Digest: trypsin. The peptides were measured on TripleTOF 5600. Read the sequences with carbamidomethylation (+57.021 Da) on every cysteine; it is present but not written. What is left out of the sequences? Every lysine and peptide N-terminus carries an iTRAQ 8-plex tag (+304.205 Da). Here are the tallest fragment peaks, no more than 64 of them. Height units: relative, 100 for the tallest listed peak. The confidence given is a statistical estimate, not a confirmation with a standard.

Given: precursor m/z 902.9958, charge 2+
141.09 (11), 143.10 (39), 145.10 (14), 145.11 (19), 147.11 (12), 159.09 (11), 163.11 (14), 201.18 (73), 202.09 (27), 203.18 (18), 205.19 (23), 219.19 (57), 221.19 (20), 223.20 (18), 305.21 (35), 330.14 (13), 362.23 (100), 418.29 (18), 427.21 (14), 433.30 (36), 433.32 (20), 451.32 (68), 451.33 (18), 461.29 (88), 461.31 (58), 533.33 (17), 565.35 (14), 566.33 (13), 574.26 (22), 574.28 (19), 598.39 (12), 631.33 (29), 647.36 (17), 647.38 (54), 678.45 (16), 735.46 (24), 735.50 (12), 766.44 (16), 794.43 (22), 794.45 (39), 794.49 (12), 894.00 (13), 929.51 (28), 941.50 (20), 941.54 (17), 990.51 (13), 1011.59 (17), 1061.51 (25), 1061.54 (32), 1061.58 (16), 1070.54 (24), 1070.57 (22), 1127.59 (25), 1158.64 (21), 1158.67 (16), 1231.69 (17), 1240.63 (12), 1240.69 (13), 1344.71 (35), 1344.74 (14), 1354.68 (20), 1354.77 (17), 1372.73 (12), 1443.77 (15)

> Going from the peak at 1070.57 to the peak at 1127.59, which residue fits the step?
They sit 57.02 apart, and that matches glycine (G) (residue mass 57.02).

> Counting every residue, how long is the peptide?
10 residues in total.

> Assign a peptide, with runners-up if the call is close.
GVWFFEGLNK
Posterior probability: 0.99

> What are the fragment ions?
b1 at 362.23 | y1 at 451.32 | b2 at 461.31 | b3 at 647.38 | b4 at 794.45 | a2 at 433.30 | y8 at 1344.71 | intact tag at 305.21 | b7 at 1127.59 | y4 at 735.46 | b6 at 1070.57 | y7 at 1158.64 | b9 at 1354.68 | b5 at 941.50 | y6 at 1011.59 | y3 at 678.45 | y9 at 1443.77 | y2 at 565.35 | parent-18^2 at 894.00 | b8 at 1240.69

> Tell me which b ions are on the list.
b1, b2, b3, b4, b5, b6, b7, b8 and b9.

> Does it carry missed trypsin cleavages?
None were missed.

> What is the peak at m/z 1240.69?
What appears at m/z 1240.69 is b8, namely the first 8 residues (GVWFFEGL), charge 1+.